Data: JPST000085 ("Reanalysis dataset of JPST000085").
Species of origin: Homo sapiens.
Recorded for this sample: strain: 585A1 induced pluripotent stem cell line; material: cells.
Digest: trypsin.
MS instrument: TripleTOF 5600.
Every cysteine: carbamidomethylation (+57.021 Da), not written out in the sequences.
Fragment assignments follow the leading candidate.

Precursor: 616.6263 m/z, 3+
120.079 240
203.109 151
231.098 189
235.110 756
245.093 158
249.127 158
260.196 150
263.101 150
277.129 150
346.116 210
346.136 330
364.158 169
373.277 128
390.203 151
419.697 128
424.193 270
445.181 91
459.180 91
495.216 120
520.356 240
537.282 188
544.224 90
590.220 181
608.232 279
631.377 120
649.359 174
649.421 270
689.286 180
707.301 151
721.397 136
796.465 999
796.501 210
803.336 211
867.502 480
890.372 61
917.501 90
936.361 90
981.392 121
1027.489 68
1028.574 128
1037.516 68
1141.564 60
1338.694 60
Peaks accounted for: 260.20 (y2), 373.28 (y3), 520.36 (y4), 796.47 (y6), 867.50 (y7), 1141.56 (y9), 263.10 (b2), 364.16 (b3), 608.23 (b5), 707.30 (b6), 631.38 (y5-H2O), 245.09 (b2-H2O), 346.14 (b3-H2O), 590.22 (b5-H2O), 689.29 (b6-H2O), 803.34 (b7-H2O), 235.11 (a2), 231.10 (TE internal), 249.13 (FT internal), 390.20 (EFL internal), 120.08 (imm. F)
Possible peptides:
* DFTEDVNCAFEFLLK | 0.99
Chemical formula: C84H122N18O27S | Calculated mass: 1846.8448 Da | Precursor error: +6.7 ppm | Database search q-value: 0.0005